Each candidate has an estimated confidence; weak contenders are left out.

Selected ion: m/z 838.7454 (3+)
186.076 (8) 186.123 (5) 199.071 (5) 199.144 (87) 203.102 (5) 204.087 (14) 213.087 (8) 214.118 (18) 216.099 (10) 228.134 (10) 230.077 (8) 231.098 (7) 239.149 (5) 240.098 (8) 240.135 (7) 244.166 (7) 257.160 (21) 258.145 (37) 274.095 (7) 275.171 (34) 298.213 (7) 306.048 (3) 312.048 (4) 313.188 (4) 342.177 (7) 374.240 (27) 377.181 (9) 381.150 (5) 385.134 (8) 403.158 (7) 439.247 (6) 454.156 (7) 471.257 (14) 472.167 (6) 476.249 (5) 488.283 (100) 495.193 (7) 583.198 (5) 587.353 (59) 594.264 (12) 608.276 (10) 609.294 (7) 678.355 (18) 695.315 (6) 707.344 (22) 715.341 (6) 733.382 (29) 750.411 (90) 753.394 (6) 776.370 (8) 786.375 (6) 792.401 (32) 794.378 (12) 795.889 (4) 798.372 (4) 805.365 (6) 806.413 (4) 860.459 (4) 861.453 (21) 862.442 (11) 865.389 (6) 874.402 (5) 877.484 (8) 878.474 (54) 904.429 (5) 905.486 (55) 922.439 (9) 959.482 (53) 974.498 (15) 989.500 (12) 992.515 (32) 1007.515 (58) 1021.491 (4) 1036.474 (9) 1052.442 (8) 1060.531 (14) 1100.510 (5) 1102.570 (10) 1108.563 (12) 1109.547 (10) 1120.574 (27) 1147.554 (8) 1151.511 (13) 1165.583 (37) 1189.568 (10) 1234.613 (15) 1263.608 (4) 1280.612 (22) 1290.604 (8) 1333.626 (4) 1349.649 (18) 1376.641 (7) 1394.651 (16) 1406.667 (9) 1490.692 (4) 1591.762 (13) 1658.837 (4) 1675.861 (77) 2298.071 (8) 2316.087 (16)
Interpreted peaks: 186.123 VN-CO internal, 199.144 b2, 203.102 TE-CO internal, 213.087 TE-H2O internal, 214.118 VN internal, 216.099 SQ internal, 228.134 NL internal, 230.077 ND internal, 231.098 TE internal, 257.160 y2-H2O, 258.145 y2-NH3, 275.171 y2, 298.213 b3, 313.188 VNV internal, 342.177 NVQ internal, 374.240 y3, 377.181 YVN internal, 381.150 GEH[+57.0215] internal, 471.257 y4-NH3, 476.249 YVNV internal, 488.283 y4, 495.193 GEH[+57.0215]N internal, 587.353 y5, 609.294 b11-NH3²⁺, 678.355 b6, 733.382 y6-NH3, 750.411 y6, 792.401 b7, 861.453 y7-NH3, 874.402 b16-NH3²⁺, 877.484 a8, 878.474 y7, 905.486 b8, 974.498 b9-H2O, 989.500 y8-H2O, 992.515 b9, 1007.515 y8, 1102.570 b10-H2O, 1108.563 y9, 1120.574 b10, 1165.583 y10, 1234.613 b11, 1280.612 y11, 1349.649 b12, 1376.641 y12-H2O, 1394.651 y12, 1406.667 b13, 1490.692 b14-NH3, 2298.071 y20-H2O, 2316.087 y20
Assignment: VVVGEH[+57.0215]NLSQNDGTEQYVNVQK (55%); alternatively VVVGE[+57.0215]HNLSQNDGTEQYVNVQK (15%)
Localization is not certain.
Precursor neutral mass: 2513.214 Da

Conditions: The biological material was derived from Mus musculus. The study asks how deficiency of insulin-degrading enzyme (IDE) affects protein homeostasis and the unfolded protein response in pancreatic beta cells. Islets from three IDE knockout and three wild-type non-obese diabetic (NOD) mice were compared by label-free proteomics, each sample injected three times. Conditions of this sample: strain: NOD; material: pancreatic islets. The digest was prepared with trypsin. Recorded on timsTOF. The software merged each recognised isotope cluster into one peak at charge 1.